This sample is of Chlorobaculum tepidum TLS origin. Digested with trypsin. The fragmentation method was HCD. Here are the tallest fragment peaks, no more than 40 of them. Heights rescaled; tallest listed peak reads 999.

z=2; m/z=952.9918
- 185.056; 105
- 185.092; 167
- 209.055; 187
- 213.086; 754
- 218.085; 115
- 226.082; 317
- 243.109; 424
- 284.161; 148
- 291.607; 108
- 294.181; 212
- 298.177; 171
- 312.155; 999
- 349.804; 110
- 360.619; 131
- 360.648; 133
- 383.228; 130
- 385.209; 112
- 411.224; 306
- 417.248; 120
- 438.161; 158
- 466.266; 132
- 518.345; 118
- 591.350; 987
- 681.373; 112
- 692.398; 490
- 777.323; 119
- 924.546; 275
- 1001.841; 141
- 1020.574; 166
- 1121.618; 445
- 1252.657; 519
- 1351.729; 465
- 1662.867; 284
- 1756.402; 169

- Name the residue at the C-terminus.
  K (lysine).

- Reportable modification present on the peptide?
  No, nothing to report.

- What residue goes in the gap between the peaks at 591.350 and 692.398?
  The spacing comes out at 101.048. That corresponds to threonine (T), residue mass 101.048.

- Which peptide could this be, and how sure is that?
  NQPDVVMTTNITPSIFK
How sure: 99%

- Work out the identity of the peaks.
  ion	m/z
y2	294.181
y5	591.350
y6	692.398
y9	1020.574
y10	1121.618
y11	1252.657
y12	1351.729
y15	1662.867
b2	243.109
b2-NH3	226.082
b4-NH3	438.161
internal PS	185.092
internal PD	213.086
internal PSI	298.177
internal PDV	312.155
internal PDVV	411.224